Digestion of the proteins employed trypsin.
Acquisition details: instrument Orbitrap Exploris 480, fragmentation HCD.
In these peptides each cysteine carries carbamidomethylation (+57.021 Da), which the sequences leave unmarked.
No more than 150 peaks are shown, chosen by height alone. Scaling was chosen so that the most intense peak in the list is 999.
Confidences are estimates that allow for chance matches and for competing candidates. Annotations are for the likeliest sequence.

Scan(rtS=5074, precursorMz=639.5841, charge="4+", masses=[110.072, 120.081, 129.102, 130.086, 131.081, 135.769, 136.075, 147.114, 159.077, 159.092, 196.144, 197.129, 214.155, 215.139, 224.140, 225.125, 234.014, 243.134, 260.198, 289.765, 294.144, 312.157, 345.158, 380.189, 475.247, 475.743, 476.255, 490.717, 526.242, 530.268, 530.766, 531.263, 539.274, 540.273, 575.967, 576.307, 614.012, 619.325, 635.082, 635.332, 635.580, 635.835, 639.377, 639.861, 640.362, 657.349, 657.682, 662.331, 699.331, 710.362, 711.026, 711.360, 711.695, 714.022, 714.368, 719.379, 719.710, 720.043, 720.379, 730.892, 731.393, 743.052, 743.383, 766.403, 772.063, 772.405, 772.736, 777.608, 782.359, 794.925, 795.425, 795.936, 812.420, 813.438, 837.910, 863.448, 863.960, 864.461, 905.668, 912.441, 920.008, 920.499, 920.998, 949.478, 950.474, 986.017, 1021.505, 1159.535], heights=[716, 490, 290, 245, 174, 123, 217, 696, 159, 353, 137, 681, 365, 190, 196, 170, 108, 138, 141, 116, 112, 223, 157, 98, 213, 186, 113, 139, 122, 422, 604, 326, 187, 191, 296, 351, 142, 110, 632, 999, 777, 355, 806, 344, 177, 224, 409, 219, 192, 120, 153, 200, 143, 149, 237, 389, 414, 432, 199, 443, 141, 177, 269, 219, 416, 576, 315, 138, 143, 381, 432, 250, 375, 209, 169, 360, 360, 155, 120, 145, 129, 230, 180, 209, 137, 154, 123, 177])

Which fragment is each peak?
y1 +K 147.114
y2 +I 260.198
y6 812.420
y7 +H 949.478
y7++ 475.247
y8++ +Q 539.274
y12++ 766.403
y13++ +G 794.925
y14++ +H 863.448
y14+++ 575.967
y15++ +L 920.008
y16+++ +M 657.349
y17+++ +W 719.379
y18+++ +A 743.052
y19+++ +S 772.063
y1-H2O 129.102
y1-NH3 130.086
y8-H2O++ 530.268
y8-NH3++ 530.766
b2-H2O 224.140
b2-NH3 225.125
b3-NH3 312.157
b6-H2O 699.331
b13-H2O++ 730.892
b14-NH3++ 795.425
a2 214.155
p-H2O++++ 635.082
p-NH3++++ 635.332
int(SA-CO) 131.081
int(SA) 159.077
int(SAW) 345.158
imm(H) 110.072
imm(F) 120.081
imm(W) 159.092
y8-NH3++ isotope 531.263
y14+++ isotope 576.307
p-NH3++++ isotope 635.580
p-NH3++++ 2nd isotope 635.835
y16+++ isotope 657.682
y17+++ isotope 719.710
y17+++ 2nd isotope 720.043
y17+++ 3rd isotope 720.379
b13-H2O++ isotope 731.393
y18+++ isotope 743.383
y7 isotope 950.474

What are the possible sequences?
QLSAWMLHGLLLDQHEEFFIK
Assignment confidence: confident, 99%

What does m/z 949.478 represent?
The m/z 949.478 peak is y7, meaning the last 7 residues (HEEFFIK), charge 1+.